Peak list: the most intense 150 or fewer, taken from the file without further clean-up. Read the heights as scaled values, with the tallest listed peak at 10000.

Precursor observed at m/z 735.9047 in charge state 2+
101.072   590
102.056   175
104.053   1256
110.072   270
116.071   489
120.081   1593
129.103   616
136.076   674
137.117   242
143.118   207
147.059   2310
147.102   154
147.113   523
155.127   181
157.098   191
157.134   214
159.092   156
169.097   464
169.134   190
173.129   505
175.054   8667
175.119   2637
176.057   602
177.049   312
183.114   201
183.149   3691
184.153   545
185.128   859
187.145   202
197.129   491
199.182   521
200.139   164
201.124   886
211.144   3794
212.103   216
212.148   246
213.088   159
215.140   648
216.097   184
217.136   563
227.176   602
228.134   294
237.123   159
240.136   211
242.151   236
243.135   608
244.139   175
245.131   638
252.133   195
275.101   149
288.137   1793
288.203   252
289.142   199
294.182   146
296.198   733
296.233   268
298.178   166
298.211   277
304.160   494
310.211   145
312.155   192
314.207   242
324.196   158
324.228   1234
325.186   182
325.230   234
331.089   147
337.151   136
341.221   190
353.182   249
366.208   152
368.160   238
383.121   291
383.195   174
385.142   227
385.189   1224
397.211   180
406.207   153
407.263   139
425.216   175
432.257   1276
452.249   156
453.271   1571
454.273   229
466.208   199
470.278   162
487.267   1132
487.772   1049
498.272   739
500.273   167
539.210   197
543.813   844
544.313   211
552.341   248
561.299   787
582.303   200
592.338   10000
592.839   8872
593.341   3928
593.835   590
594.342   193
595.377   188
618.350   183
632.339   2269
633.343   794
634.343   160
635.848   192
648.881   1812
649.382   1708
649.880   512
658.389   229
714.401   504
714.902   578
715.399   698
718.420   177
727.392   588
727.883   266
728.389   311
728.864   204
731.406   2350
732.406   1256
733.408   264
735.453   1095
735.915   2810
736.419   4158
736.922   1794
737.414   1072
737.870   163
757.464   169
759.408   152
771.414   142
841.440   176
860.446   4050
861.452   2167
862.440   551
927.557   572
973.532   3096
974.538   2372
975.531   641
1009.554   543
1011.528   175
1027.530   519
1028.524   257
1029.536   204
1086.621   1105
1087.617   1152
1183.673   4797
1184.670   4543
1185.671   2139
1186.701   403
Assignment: [Carbamyl]-MLPLLEVAEKER (0.99)
Formula: C64H111N17O20S
Calculated mass: 1469.7912 Da
Matched intensity: 72%
Source protein: Olfactomedin-like protein 3 (OLFML3, Q9NRN5)
Protein positions: 62-73
Residues the ladder does not order: none
Annotated peaks:
  175.119 y1 +R
  304.160 y2 +E
  432.257 y3 +K
  561.299 y4 +E
  632.339 y5 +A
  731.406 y6 +V
  366.208 y6^2
  860.446 y7 +E
  973.532 y8 +L
  487.267 y8^2
  1086.621 y9 +L
  543.813 y9^2
  1183.673 y10 +P
  592.338 y10^2
  648.881 y11^2 +L
  175.054 b1 +[Carbamyl]-M
  288.137 b2 +L
  385.189 b3 +P
  498.272 b4 +L
  147.059 a1
  470.278 a4
  727.392 precursor-17^2
  183.149 int. LP-28
  199.182 int. LL-28
  211.144 int. LP
  215.140 int. LE-28
  227.176 int. LL
  243.135 int. LE
  324.228 int. LPL
  453.271 int. PLLE
  552.341 int. PLLEV
  102.056 imm(E)
  104.053 imm(M)
  176.057 b1+i
  184.153 int. LP-28+i
  212.148 int. LP+i
  244.139 int. LE+i
  289.142 b2+i
  325.230 int. LPL+i
  454.273 int. PLLE+i
  487.772 y8^2+i
  544.313 y9^2+i
  592.839 y10^2+i
  593.341 y10^2+2i
  633.343 y5+i
  634.343 y5+2i
  649.382 y11^2+i
  649.880 y11^2+2i
  732.406 y6+i
  733.408 y6+2i
  861.452 y7+i
  974.538 y8+i
  1087.617 y9+i
  1184.670 y10+i
  1185.671 y10+2i

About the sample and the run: The sample was taken from Homo sapiens. Recorded for this sample: material: prostate tissue, formalin-fixed paraffin-embedded; method: Super-SILAC spike-in standard, SAX fractionation, Q Exactive; extract: whole cell protein extract, FASP digest. Proteolysis was carried out with trypsin. Fragmentation used: HCD.